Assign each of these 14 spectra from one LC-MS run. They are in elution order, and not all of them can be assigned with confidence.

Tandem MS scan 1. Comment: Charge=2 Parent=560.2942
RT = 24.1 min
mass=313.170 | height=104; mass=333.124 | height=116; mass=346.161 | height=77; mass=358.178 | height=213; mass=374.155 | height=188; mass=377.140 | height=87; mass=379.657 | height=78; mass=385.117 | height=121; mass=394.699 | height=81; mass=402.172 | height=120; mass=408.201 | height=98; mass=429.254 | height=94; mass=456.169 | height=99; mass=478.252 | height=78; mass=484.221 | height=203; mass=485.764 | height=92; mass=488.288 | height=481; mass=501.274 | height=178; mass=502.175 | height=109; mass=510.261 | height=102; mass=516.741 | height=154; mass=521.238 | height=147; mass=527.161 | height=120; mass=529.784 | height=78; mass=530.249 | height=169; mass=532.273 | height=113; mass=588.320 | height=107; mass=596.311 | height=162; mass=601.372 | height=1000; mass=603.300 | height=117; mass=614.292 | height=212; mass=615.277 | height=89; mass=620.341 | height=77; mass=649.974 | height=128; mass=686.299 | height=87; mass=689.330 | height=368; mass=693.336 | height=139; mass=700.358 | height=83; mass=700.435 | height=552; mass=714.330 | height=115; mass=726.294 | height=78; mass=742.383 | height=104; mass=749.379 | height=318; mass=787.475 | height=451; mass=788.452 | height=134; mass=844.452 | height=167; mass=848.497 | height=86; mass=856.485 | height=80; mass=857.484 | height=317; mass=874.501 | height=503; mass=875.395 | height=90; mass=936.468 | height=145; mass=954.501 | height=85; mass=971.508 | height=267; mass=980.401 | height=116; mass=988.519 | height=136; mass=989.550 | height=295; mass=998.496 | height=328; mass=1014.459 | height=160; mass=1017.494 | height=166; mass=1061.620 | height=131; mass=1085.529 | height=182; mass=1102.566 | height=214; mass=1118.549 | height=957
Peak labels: 333.124 (b3+), 358.178 (y3-NH3+), 485.764 (y9-H2O++), 488.288 (y4+), 601.372 (y5+), 614.292 (b6-H2O+), 615.277 (b6-NH3+), 700.435 (y6+), 787.475 (y7+), 856.485 (y8-H2O+), 857.484 (y8-NH3+), 874.501 (y8+), 971.508 (y9-NH3+)
Peptide candidates:
- MNSSVLLNNK (99%)
Formula: C46H82N14O16S | Calculated mass: 1118.5754 Da

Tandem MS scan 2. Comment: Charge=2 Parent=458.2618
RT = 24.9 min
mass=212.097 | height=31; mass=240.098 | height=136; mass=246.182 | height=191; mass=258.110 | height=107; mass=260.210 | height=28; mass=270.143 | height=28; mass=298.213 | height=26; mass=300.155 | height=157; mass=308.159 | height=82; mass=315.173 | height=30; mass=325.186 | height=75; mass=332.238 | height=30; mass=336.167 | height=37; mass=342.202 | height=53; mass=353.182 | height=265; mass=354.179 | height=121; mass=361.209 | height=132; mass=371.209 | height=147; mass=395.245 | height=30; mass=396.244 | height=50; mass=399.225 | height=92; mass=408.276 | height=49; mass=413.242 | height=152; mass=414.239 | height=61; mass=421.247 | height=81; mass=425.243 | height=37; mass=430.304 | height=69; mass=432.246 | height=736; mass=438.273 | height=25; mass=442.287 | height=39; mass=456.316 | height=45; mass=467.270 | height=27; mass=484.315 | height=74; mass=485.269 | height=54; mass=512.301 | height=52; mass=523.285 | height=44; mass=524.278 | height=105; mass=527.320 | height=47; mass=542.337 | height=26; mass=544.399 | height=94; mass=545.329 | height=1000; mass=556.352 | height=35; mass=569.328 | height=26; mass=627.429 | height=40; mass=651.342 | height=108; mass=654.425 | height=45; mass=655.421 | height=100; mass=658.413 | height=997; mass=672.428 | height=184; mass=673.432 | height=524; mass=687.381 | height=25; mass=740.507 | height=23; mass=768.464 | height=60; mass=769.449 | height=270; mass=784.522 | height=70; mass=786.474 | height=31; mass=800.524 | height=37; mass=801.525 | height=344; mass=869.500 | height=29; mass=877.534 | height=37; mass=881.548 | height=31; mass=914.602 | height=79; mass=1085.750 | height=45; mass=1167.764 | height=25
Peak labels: 240.098 (b2-H2O+), 246.182 (y2+), 258.110 (b2+), 298.213 (internal-LIA), 300.155 (internal-IAD), 353.182 (b3-H2O+), 361.209 (y3+), 399.225 (internal-IADV), 413.242 (internal-LIAD), 414.239 (y4-H2O+), 432.246 (y4+), 527.320 (y5-H2O+), 545.329 (y5+), 658.413 (y6+), 768.464 (y7-H2O+), 769.449 (y7-NH3+), 786.474 (y7+)
Peptide candidates:
- EQLIADVK (99%)
Formula: C40H70N10O14 | Calculated mass: 914.5073 Da
Likely interfering peptide: LKEIVALK (2+, m/z 457.31): 430.304 (y4+), 484.315 (b4+), 672.428 (y6+), 800.524 (y7+)

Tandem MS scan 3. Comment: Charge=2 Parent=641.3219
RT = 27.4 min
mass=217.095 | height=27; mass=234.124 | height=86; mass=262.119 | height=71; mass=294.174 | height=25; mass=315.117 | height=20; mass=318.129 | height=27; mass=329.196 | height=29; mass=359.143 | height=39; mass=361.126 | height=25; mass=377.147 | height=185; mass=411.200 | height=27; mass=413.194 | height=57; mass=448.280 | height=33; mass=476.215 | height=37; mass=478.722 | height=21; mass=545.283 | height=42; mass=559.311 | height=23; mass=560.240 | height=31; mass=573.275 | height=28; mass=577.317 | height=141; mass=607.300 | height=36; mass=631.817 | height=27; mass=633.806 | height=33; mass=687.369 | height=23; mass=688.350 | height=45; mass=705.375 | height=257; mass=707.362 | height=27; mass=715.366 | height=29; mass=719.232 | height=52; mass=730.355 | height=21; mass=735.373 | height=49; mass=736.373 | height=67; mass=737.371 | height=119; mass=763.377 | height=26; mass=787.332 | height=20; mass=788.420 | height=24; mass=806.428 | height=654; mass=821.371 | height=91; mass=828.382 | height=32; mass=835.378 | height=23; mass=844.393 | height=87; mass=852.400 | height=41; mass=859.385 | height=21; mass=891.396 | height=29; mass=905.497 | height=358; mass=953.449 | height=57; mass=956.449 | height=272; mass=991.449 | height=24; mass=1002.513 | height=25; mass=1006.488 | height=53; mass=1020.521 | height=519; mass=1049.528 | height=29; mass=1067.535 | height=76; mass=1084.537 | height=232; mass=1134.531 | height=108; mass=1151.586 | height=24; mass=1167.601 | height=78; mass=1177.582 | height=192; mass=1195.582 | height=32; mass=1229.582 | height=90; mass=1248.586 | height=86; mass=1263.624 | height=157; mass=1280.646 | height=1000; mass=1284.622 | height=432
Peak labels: 234.124 (a2+), 262.119 (b2+), 318.129 (internal-EST), 377.147 (b3+), 448.280 (y4+), 476.215 (b4+), 559.311 (y5-H2O+), 560.240 (b5-NH3+), 577.317 (y5+), 687.369 (y6-H2O+), 688.350 (y6-NH3+), 705.375 (y6+), 788.420 (y7-H2O+), 806.428 (y7+), 905.497 (y8+), 1002.513 (y9-H2O+), 1020.521 (y9+), 1167.601 (y10+)
Peptide candidates:
- NFDVTQESTLK (99%)
Formula: C55H88N14O21 | Calculated mass: 1280.6248 Da

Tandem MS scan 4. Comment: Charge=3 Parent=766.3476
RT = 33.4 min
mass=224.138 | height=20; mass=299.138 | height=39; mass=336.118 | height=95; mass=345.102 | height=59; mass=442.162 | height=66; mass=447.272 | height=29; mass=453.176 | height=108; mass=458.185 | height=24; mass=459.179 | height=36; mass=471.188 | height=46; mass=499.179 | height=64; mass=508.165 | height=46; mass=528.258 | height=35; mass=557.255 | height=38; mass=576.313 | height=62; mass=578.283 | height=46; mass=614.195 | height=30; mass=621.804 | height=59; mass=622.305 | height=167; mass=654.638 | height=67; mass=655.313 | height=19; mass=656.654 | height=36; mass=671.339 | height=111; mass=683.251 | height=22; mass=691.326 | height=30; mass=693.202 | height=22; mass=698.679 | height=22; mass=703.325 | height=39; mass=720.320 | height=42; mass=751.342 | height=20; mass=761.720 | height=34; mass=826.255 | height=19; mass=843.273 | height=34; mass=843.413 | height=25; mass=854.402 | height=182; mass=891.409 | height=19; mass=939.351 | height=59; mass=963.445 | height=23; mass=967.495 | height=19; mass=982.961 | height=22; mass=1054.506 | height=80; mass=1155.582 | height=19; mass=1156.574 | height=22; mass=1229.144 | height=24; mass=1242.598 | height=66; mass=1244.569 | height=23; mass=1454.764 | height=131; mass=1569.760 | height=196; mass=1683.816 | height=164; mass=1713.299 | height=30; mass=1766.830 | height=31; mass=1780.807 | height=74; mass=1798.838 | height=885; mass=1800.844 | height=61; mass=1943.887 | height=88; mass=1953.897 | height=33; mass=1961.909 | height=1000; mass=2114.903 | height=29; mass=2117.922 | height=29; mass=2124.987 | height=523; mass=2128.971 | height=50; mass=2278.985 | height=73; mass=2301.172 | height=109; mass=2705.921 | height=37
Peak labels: 224.138 (y4++), 336.118 (b3+), 345.102 (internal-DND), 442.162 (internal-DYY), 447.272 (y4+), 471.188 (a4+), 499.179 (b4+), 508.165 (internal-YDND), 576.313 (y5+), 578.283 (y10++), 621.804 (y11++), 654.638 (y17+++), 671.339 (y12++), 691.326 (y6+), 826.255 (b7-NH3+), 843.273 (b7+), 854.402 (y7+), 891.409 (y16-NH3++), 939.351 (b8-NH3+), 967.495 (y8+), 1054.506 (y9+), 1155.582 (y10+), 1242.598 (y11+), 1454.764 (y13+), 1569.760 (y14+), 1683.816 (y15+), 1780.807 (y16-H2O+), 1798.838 (y16+), 1943.887 (y17-H2O+), 1961.909 (y17+), 2124.987 (y18+)
Peptide candidates:
- GDYYDNDIVSTSIYDESGKR (99%)
Formula: C98H145N25O39 | Calculated mass: 2296.0131 Da

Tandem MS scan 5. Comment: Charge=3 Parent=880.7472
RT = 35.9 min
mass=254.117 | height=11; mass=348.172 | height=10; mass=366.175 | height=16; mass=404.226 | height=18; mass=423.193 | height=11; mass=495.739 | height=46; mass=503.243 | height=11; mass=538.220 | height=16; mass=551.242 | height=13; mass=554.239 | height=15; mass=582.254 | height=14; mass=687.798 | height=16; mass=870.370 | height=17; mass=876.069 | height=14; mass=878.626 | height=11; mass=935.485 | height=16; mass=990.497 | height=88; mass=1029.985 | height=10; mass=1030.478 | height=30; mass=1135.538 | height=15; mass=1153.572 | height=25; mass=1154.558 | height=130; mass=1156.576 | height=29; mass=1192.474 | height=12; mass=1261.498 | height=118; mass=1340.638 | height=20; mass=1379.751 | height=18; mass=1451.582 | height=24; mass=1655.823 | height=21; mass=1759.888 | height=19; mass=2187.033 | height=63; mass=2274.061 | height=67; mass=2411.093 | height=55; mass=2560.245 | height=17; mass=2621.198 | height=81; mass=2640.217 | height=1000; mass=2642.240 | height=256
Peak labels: 348.172 (b3-H2O+), 366.175 (b3+), 404.226 (y3+), 538.220 (b10++), 582.254 (b5+), 687.798 (b13++), 990.497 (y9+), 1029.985 (y19++), 1135.538 (y10-H2O+), 1153.572 (y10+), 1261.498 (b12+), 1379.751 (y12+), 2640.217 (parent+)
Peptide candidates:
- LDHSEGSFDSADLIYGGDTQKWAK (90%)
Formula: C116H170N30O41 | Calculated mass: 2639.2140 Da

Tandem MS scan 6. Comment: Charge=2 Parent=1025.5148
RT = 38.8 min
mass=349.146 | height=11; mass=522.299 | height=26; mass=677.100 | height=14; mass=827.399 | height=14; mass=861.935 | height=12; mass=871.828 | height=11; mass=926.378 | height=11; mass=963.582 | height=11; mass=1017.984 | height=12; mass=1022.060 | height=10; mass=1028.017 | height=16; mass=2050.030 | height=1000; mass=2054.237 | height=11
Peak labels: 349.146 (b4+), 522.299 (y4+), 2050.030 (parent+)
Peptide candidates:
- SGGFIPGVRPGAETSDFLDK (60%)
- something unlisted (40%)

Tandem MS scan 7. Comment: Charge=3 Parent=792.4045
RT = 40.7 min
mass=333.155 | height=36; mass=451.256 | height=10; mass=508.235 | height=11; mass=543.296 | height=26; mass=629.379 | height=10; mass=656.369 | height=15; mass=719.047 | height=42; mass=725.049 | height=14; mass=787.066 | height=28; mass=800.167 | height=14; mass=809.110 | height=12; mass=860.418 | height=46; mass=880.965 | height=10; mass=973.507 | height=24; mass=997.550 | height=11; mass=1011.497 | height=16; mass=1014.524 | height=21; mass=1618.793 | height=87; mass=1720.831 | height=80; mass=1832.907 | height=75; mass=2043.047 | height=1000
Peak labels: 333.155 (b3+), 543.296 (b5+), 656.369 (b6+), 860.418 (y15++), 973.507 (y17++), 1618.793 (y14+), 1832.907 (y16+), 2043.047 (y18+)
Peptide candidates:
- FGQPLITGSVLTFEHSENDRK (90%)
Formula: C105H163N29O34 | Calculated mass: 2374.1917 Da

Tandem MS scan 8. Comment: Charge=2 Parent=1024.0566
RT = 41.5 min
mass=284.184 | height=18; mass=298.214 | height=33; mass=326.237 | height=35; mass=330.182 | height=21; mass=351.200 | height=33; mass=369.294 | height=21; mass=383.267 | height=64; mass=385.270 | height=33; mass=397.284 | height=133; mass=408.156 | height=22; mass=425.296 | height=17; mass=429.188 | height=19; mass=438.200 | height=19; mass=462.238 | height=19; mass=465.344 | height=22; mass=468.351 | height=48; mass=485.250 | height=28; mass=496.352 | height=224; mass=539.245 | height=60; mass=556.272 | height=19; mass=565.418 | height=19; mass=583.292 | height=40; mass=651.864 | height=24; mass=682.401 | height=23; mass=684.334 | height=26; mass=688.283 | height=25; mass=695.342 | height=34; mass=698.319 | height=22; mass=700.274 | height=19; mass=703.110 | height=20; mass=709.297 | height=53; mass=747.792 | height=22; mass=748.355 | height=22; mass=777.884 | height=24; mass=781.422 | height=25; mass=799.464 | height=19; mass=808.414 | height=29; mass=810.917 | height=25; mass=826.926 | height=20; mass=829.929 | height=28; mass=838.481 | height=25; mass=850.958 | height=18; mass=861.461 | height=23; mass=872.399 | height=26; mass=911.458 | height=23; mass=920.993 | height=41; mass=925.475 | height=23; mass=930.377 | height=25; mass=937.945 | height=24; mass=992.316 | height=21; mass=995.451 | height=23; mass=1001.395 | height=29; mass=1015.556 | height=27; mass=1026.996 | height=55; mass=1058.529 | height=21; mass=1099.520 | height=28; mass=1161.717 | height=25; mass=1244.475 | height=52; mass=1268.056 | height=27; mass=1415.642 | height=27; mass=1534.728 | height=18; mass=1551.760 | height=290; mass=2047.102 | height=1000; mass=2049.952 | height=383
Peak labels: 298.214 (b3+), 383.267 (internal-LAVV), 397.284 (b4+), 496.352 (b5+), 872.399 (y8+), 1015.556 (parent-NH3++), 1099.520 (y11+), 1534.728 (y15-NH3+), 1551.760 (y15+), 2047.102 (parent+)
Peptide candidates:
- LLAVVPLNQGAVTTSGSYEK (90%)
Formula: C91H151N23O30 | Calculated mass: 2046.0997 Da

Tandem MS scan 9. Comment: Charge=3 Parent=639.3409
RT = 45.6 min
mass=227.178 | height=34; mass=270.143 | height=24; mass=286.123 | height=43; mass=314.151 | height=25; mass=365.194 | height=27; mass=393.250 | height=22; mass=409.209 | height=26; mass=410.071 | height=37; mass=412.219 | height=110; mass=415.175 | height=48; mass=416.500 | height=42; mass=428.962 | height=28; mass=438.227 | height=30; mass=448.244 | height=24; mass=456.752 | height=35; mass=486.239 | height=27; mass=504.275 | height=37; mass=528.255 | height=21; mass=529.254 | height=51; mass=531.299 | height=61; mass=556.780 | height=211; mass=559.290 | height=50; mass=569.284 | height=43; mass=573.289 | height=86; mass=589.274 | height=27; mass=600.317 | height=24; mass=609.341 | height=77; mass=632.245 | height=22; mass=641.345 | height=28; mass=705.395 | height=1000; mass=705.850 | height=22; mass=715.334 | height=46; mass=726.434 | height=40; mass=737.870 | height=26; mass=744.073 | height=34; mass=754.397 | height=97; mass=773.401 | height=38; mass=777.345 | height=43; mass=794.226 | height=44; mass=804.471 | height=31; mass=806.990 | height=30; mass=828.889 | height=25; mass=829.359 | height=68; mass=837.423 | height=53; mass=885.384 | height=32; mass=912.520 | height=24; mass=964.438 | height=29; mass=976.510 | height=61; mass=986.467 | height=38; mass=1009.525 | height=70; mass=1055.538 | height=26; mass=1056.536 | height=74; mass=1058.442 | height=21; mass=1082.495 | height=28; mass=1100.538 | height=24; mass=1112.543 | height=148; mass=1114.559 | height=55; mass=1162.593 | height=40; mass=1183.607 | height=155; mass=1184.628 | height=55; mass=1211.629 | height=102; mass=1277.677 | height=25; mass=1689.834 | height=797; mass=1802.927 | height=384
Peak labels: 227.178 (b2+), 365.194 (internal-NHL), 393.250 (y3+), 412.219 (internal-VPSQ), 415.175 (internal-YNH), 504.275 (b4+), 528.255 (internal-LYNH), 556.780 (b9++), 559.290 (internal-PSQVF), 573.289 (y10-NH3++), 641.345 (b5+), 705.395 (y6+), 804.471 (y7+), 976.510 (y9+), 1055.538 (b8+), 1112.543 (b9+), 1162.593 (y10+), 1211.629 (b10+), 1689.834 (y14+), 1802.927 (y15+)
Peptide candidates:
- ILYNHLWDGVPSQVFK (99%)
Formula: C92H134N22O23 | Calculated mass: 1914.9992 Da

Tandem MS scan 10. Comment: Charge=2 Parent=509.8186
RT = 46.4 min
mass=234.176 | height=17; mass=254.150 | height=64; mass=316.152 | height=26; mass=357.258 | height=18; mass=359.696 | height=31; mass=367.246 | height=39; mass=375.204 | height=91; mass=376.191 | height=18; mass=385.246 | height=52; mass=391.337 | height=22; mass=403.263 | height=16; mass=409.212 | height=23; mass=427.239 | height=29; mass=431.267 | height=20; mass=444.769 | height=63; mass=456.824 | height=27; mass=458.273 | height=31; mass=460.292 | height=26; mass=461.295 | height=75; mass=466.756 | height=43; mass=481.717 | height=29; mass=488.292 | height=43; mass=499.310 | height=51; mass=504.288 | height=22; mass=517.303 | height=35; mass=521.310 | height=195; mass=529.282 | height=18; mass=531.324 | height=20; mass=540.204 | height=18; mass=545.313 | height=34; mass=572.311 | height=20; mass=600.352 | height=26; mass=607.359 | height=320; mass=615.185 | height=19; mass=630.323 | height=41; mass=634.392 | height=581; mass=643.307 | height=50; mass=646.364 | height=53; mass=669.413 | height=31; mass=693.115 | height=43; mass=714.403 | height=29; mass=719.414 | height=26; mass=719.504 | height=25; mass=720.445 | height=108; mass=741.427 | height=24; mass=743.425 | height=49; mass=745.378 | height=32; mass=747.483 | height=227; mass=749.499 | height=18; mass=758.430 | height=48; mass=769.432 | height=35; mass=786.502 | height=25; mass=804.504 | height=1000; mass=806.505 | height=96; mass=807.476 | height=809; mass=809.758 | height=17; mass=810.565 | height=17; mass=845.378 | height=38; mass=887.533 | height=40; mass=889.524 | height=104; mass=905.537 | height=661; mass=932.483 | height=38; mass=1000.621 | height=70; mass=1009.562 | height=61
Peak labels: 254.150 (b3-H2O+), 375.204 (internal-IFN), 385.246 (b4+), 431.267 (internal-GLIF), 444.769 (y8-NH3++), 488.292 (internal-LIFN), 504.288 (y4-NH3+), 521.310 (y4+), 634.392 (y5+), 741.427 (b7-H2O+), 747.483 (y6+), 804.504 (y7+), 887.533 (y8-H2O+), 905.537 (y8+)
Peptide candidates:
- LTGLIFNLK (99%)
Formula: C49H83N11O12 | Calculated mass: 1017.6223 Da
Likely interfering peptide: IVSLFSVVR (2+, m/z 510.32): 460.292 (y4+), 607.359 (y5+), 720.445 (y6+), 807.476 (y7+)

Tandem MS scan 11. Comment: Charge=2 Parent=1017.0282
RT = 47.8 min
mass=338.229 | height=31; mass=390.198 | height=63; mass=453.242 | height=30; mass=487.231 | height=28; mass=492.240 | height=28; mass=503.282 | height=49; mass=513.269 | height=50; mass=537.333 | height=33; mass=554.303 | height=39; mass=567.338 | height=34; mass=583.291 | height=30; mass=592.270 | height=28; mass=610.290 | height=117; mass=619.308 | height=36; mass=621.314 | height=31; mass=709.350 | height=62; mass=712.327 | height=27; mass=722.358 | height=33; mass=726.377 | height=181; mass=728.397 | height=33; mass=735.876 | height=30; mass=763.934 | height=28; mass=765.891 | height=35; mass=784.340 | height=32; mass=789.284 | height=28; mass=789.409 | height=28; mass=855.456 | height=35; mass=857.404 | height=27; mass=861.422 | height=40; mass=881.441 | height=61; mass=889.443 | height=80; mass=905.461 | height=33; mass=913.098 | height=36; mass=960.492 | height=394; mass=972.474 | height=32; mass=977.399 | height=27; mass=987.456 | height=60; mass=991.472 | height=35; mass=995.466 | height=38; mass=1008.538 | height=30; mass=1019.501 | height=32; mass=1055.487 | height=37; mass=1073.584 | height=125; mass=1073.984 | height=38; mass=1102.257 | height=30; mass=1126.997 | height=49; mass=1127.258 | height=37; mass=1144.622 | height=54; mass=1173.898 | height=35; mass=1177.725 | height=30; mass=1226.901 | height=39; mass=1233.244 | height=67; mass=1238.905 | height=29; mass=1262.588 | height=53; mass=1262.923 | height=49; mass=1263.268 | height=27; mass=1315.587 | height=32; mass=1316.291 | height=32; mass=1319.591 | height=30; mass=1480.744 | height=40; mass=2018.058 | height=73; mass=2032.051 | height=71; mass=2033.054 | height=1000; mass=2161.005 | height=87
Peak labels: 390.198 (y4+), 503.282 (y5+), 513.269 (b5+), 610.290 (b6-NH3+), 709.350 (b7-NH3+), 726.377 (b7+), 889.443 (b8+), 960.492 (b9+), 1144.622 (y12+), 2033.054 (parent+)
Peptide candidates:
- VNGLENVYAIGDTAILAGDK (90%)
Formula: C89H145N23O31 | Calculated mass: 2032.0477 Da

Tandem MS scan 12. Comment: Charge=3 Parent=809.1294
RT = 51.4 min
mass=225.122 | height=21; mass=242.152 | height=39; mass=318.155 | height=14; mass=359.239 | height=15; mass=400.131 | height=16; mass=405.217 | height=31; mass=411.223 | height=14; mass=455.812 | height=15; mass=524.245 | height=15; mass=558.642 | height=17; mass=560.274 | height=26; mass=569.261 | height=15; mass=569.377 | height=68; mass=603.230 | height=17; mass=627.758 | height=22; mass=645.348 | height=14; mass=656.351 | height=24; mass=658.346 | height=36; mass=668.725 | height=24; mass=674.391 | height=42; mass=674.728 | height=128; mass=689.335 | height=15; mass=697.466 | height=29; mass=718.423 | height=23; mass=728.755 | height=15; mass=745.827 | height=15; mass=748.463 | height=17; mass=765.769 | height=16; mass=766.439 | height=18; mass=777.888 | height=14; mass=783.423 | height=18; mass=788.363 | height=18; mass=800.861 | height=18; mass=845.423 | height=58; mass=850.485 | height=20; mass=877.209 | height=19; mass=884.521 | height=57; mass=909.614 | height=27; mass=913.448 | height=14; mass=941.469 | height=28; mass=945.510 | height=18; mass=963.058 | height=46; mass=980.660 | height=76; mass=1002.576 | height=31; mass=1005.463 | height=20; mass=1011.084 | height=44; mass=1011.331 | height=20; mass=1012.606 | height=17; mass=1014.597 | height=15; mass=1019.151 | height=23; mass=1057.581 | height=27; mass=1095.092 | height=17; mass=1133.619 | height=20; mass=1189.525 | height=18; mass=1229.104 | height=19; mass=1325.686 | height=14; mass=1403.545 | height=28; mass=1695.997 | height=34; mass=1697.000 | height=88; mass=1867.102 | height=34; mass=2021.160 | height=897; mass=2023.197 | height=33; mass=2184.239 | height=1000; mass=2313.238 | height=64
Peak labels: 225.122 (b2-NH3+), 242.152 (b2+), 359.239 (y3+), 405.217 (b3+), 569.377 (y5+), 658.346 (b6+), 674.391 (y20+++), 697.466 (y6+), 728.755 (y21+++), 748.463 (y14++), 884.521 (y17++), 909.614 (y8+), 913.448 (b9-NH3+), 980.660 (y9+), 1002.576 (y20-NH3++), 1011.084 (y20++), 1697.000 (y16+), 1867.102 (y18+), 2021.160 (y20+), 2184.239 (y21+)
Peptide candidates:
- IQYPGVANSISSDLALVKPIAIR (99%)
Formula: C110H185N29O32 | Calculated mass: 2424.3740 Da

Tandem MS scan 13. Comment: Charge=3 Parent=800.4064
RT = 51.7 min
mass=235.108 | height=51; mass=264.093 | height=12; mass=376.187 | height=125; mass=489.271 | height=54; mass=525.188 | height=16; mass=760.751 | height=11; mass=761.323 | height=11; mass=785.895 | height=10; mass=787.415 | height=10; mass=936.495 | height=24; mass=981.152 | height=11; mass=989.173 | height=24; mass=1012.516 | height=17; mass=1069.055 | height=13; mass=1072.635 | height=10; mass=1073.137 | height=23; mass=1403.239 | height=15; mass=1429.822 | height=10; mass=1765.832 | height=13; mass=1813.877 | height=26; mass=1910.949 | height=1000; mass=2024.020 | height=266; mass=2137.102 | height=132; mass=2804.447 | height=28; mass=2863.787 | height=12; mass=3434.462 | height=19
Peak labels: 235.108 (a2+), 376.187 (b3+), 489.271 (b4+), 785.895 (y13++), 1012.516 (y17++), 1069.055 (y18++), 1813.877 (y15+), 1910.949 (y16+), 2024.020 (y17+), 2137.102 (y18+)
Peptide candidates:
- DFILPNELETYDEKGDFLIK (90%)
Formula: C111H167N23O36 | Calculated mass: 2398.1944 Da

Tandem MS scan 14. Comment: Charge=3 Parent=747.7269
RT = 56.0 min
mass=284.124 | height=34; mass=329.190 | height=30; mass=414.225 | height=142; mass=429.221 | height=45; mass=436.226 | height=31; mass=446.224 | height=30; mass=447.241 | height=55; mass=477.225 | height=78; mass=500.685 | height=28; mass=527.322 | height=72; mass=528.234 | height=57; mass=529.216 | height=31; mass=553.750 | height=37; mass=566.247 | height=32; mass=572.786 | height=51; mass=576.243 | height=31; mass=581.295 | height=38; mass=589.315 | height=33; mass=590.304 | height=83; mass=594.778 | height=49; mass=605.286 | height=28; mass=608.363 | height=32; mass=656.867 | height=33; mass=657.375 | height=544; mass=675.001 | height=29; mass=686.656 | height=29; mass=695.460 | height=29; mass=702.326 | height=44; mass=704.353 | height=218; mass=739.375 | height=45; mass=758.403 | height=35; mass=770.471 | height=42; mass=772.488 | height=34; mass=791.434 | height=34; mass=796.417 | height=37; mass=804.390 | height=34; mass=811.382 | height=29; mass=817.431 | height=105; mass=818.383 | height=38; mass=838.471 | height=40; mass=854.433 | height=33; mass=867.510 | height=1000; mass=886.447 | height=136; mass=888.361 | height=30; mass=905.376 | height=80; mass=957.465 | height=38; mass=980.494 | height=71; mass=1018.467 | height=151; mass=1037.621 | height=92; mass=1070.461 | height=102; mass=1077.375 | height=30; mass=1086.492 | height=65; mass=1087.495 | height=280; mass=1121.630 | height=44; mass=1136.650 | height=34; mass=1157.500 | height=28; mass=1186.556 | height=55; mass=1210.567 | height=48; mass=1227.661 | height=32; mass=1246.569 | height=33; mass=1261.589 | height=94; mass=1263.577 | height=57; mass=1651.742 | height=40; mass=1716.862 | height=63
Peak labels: 329.190 (y5++), 447.241 (y3+), 657.375 (y5+), 770.471 (y6+), 867.510 (y7+), 888.361 (b9-NH3+), 905.376 (b9+), 1018.467 (b10+), 1037.621 (y9+), 1087.495 (b11-H2O+), 1186.556 (b12-H2O+), 1261.589 (b13+)
Peptide candidates:
- SGAFNNEANISVGIPLPLWNK (90%)
Formula: C102H157N27O30 | Calculated mass: 2240.1590 Da

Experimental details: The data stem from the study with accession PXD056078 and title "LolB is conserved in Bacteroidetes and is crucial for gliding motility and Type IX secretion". Taxon: Flavobacterium johnsoniae. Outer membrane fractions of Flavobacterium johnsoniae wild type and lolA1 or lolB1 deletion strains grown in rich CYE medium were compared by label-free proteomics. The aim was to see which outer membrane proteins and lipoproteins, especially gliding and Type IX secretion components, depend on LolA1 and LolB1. Membranes pelleted by ultracentrifugation, inner membrane solubilized with N-lauroylsarcosine; FASP trypsin digestion; nanoElute2 60 min gradient, C18 25 cm column; timsTOF Pro PASEF; PEAKS label-free quantification. Proteolytic enzyme: trypsin. What were the spectra measured on? timsTOF Pro.